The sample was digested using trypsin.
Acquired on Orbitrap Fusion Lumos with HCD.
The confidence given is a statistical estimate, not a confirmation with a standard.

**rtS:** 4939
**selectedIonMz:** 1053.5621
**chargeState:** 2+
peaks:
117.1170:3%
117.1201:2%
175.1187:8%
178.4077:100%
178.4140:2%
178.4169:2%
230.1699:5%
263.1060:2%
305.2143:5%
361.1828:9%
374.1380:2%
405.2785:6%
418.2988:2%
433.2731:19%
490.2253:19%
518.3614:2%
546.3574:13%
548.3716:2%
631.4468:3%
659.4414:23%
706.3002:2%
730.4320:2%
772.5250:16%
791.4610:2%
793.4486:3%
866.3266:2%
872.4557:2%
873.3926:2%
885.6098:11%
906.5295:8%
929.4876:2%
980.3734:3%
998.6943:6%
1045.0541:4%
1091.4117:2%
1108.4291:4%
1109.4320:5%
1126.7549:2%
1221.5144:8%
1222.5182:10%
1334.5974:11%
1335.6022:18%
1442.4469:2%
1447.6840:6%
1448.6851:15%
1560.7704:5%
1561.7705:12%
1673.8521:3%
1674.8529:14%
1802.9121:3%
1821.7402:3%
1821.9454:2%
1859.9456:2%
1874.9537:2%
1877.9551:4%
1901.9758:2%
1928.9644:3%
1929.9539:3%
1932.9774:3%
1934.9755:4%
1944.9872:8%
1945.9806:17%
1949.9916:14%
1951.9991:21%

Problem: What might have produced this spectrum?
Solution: (+304.21)-QLLILLQNC(+57.02)TDEGER (99%)

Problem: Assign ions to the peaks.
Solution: 175.1187 = y1, 305.2143 = intact tag, 361.1828 = y3, 405.2785 = a1, 433.2731 = b1, 490.2253 = y4, 518.3614 = a2, 546.3574 = b2, 631.4468 = a3, 659.4414 = b3, 706.3002 = y6, 772.5250 = b4, 866.3266 = y7, 885.6098 = b5, 980.3734 = y8, 998.6943 = b6, 1045.0541 = p-NH3++, 1091.4117 = y9-NH3, 1108.4291 = y9, 1109.4320 = y9 M+1, 1126.7549 = b7, 1221.5144 = y10, 1222.5182 = y10 M+1, 1334.5974 = y11, 1335.6022 = y11 M+1, 1447.6840 = y12, 1560.7704 = y13, 1673.8521 = y14

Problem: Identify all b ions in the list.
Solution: b1, b2, b3, b4, b5, b6 and b7.